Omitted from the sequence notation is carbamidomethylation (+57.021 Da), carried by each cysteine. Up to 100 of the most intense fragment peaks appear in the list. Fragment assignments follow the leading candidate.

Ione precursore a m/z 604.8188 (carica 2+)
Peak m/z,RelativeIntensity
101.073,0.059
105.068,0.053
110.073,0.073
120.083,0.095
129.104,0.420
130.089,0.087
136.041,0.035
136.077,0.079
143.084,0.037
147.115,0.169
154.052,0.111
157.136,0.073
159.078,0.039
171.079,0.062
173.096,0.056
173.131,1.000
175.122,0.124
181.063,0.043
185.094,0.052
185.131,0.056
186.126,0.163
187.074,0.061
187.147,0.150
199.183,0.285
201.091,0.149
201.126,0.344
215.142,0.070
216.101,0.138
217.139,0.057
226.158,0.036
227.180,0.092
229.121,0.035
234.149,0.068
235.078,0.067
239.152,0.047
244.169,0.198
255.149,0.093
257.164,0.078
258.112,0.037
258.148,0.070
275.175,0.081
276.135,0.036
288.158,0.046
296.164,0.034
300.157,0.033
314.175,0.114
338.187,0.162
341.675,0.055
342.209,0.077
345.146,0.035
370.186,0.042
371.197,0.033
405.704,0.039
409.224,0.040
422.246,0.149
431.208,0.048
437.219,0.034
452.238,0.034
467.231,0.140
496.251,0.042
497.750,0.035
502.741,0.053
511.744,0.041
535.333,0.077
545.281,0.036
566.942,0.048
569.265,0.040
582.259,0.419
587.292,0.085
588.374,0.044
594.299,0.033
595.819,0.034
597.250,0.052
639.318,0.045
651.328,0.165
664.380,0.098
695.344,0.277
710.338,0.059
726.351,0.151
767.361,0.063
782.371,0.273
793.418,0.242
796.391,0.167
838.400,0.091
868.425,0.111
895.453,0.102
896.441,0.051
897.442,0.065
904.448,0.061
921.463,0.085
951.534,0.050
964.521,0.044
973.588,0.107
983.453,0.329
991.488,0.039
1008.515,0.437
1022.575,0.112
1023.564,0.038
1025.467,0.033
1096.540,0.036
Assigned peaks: 147.115 (y1), 275.175 (y2), 422.246 (y3), 535.333 (y4), 664.380 (y5), 793.418 (y6), 1008.515 (y8), 201.126 (b2), 288.158 (b3), 129.104 (y1-H2O), 130.089 (y1-NH3), 257.164 (y2-H2O), 258.148 (y2-NH3), 904.448 (y7-NH3), 452.238 (y7-H2O++), 991.488 (y8-NH3), 496.251 (y8-NH3++), 173.131 (a2), 595.819 (prec-H2O++), 345.146 (int(SQE)), 101.073 (imm. Q), 120.083 (imm. F)
Possible peptides: {"SLSQEELFQK": "99%"}
Intensity explained: 35% | Source protein: DNA polymerase III PolC-type (polC, A0AAW9JNV0) | Taxon: Carnobacterium maltaromaticum | Measured neutral mass: 1207.623 Da | Residues the ladder does not order: S1-L2

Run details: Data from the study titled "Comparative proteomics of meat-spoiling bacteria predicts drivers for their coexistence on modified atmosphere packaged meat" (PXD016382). Sample details: material: bacterial cells; medium: meat simulation medium; time: exponential growth phase. enzyme=trypsin. Spectra from Q Exactive HF-X, fragmentation method HCD.